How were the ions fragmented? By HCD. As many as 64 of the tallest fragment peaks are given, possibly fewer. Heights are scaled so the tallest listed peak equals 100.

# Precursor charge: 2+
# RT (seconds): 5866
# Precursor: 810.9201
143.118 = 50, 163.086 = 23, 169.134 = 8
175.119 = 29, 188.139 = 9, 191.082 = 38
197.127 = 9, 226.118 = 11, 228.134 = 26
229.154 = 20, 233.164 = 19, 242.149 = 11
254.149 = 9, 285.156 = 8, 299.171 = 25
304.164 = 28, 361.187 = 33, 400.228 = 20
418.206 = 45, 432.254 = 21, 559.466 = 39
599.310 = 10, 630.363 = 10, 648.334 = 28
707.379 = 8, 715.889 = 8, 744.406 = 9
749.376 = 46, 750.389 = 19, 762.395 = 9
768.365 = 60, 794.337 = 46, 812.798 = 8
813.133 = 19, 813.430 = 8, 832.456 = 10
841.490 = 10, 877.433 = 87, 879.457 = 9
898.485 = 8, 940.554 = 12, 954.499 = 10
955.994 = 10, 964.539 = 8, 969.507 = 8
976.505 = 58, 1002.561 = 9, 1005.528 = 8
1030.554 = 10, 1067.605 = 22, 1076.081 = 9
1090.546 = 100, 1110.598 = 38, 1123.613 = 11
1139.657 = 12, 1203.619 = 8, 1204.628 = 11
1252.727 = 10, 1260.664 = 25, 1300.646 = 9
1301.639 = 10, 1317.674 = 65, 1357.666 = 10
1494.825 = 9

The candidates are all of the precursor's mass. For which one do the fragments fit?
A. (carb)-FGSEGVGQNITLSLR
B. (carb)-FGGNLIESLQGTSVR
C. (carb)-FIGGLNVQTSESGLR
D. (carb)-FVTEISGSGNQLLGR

(carb)-FIGGLNVQTSESGLR, option C.

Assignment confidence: confident
Peak identities:
175.119,y1
432.254,y4
648.334,y6
749.376,y7
877.433,y8
976.505,y9
1090.546,y10
1203.619,y11
1260.664,y12
1317.674,y13
715.889,y14^2
191.082,b1
304.164,b2
361.187,b3
418.206,b4
744.406,b7
1300.646,y13-17
707.379,y14-17^2
163.086,a1
228.134,internal-LN
285.156,internal-GLN
1204.628,y11 M+1
1301.639,y13-17 M+1